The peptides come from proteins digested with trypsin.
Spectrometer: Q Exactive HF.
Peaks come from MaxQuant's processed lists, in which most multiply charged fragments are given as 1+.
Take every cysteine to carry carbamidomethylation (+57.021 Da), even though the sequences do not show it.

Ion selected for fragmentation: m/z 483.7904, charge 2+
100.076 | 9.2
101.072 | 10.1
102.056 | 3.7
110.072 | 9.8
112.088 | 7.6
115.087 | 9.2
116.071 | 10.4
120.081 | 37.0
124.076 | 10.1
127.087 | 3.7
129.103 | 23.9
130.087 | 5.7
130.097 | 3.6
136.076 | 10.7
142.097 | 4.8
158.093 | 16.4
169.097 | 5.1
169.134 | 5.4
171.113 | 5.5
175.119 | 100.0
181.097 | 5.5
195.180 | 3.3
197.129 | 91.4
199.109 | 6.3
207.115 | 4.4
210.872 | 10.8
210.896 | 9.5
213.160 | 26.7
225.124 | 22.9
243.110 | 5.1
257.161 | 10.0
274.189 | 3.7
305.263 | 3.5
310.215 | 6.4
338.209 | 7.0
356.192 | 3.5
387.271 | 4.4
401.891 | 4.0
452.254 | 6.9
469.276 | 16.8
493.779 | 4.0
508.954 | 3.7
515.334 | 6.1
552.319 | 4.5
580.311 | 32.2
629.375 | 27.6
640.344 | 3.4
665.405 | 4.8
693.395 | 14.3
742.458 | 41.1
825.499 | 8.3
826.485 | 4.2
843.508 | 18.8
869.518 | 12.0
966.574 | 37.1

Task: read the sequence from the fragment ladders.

The precursor appears at m/z 483.7904 with charge 2+; its neutral mass is 965.566 Da.

y ladder as read from the C-terminus, with water plus a proton (19.018) as the base:
y1 175.119: +156.101 = R
y2 274.189: +99.070 = V
y3 387.271: +113.082 = L/I
y4 515.334: +128.063 = Q
y5 629.375: +114.041 = N
y6 742.458: +113.083 = L/I
y7 843.508: +101.050 = T
Beyond the last y ion, up to the whole peptide (MH+): 123.07 = P with the terminal +26.02

b ladder, read from the N-terminal end, beginning with a proton (1.007):
b1 124.076: +123.069 = P with the terminal +26.02
b2 225.124: +101.048 = T
b3 338.209: +113.085 = L/I
b4 452.254: +114.045 = N
b5 580.311: +128.057 = Q
b6 693.395: +113.084 = L/I
Last b ion to whole peptide (MH+, less water): 255.17 = a gap, perhaps R + V

Calculated mass 965.566 Da; matched peptide (+26.02)-PTINQLVR. Note that the steps do not separate L from I.

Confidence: high
Interpreted peaks: 101.072 = immonium Q, 112.088 = immonium R-NH3, 124.076 = b1+, 158.093 = y1-NH3+, 175.119 = y1+, 197.129 = a2+, 207.115 = b2-H2O+, 213.160 = int. LV, 225.124 = b2+, 243.110 = int. NQ, 257.161 = y2-NH3+, 274.189 = y2+, 310.215 = a3+, 338.209 = b3+, 356.192 = int. INQ, 387.271 = y3+, 452.254 = b4+, 469.276 = int. INQL, 515.334 = y4+, 552.319 = a5+, 580.311 = b5+, 629.375 = y5+, 665.405 = a6+, 693.395 = b6+, 742.458 = y6+, 825.499 = y7-H2O+, 826.485 = y7-NH3+, 843.508 = y7+, 966.574 = prec+